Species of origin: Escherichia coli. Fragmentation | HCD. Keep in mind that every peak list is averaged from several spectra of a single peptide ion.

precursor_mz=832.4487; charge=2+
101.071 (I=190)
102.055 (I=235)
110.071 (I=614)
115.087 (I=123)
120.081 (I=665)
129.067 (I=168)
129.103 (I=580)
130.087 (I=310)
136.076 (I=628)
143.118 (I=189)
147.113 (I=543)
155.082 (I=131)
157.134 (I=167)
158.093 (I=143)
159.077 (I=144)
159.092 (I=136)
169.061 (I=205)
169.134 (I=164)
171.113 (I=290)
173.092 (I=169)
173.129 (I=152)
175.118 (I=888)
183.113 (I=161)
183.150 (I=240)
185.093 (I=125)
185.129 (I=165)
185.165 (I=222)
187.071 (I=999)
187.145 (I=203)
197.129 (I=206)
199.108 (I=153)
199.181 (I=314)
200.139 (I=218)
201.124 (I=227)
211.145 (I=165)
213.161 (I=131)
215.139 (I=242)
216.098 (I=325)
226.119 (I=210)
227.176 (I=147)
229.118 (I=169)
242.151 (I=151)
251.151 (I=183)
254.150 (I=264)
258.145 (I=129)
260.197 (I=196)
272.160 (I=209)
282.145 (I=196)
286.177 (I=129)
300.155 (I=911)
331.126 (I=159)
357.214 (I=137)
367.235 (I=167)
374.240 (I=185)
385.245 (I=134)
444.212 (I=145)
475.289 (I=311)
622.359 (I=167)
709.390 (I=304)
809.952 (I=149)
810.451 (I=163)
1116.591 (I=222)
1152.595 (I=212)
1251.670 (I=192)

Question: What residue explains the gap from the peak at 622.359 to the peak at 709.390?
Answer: Measured gap 87.031 versus residue mass 87.032: a match to serine (S).

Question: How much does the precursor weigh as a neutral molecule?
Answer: Neutral mass: 1662.883 Da; formula: (m/z − 1.00728) × 2.

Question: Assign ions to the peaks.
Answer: b(2) 187.071, b(3) 300.155, imm. F 120.081, y(1)-H2O 129.103, y(1) 147.113, y(4) 475.289, y(1)-NH3 130.087, y(6) 709.390, a(1) 102.055, y(10) 1152.595, a(3) 272.160, b(2)-H2O 169.061, b(3)-H2O 282.145, y(2) 260.197, y(11) 1251.670, y(3) 374.240, y(5) 622.359, DTN internal 331.126, DTNI internal 444.212, a(2) 159.077, y(3)-NH3 357.214

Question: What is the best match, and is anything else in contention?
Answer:
1) EGLIVDTNISFTNLK (secure)

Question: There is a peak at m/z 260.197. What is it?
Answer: The peak at m/z 260.197 belongs to y(2), i.e. the last 2 residues (LK), charge 1+.

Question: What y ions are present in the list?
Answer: y1, y2, y3, y4, y5, y6, y10 and y11.

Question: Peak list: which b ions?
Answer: b2 and b3.

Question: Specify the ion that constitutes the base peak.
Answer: The peak at m/z 187.071 belongs to b(2), i.e. the first 2 residues (EG), charge 1+.